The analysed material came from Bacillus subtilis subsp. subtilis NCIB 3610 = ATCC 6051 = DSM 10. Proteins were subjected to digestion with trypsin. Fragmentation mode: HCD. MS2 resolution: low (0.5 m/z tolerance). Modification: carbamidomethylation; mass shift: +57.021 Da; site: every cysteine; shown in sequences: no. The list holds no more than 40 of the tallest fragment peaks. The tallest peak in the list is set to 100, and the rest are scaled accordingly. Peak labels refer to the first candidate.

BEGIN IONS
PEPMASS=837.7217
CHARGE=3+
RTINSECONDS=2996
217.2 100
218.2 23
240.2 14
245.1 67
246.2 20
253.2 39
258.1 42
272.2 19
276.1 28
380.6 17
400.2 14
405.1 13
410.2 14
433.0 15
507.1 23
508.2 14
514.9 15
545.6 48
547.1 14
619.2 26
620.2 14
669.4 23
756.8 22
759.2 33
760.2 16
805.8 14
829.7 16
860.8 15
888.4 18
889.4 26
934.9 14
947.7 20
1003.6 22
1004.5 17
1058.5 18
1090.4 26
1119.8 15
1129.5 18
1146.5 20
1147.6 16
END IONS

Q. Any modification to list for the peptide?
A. Negative.

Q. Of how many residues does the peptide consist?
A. 20 residues in total.

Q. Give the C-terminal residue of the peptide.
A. Lysine (K)

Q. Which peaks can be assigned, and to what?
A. y2 +EK at 276.1, y5 +PFV at 619.2, y7 +LR at 888.4, y9 +EE at 1146.5, y15++ at 934.9, b2 +PF at 245.1, b4 +FD at 507.1, b6 +HD at 759.2, b6++ at 380.6, b9++ +TND at 545.6, y9-NH3 at 1129.5, a2 at 217.2, y5 iso1 at 620.2, b6 iso1 at 760.2, y9 iso1 at 1147.6

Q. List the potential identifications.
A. PFFDHDTNDFEEELRPFVEK
Certainty: 99%
Next best: -

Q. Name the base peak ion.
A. What appears at m/z 217.2 is a2, namely the first 2 residues (PF), charge 1+, minus CO.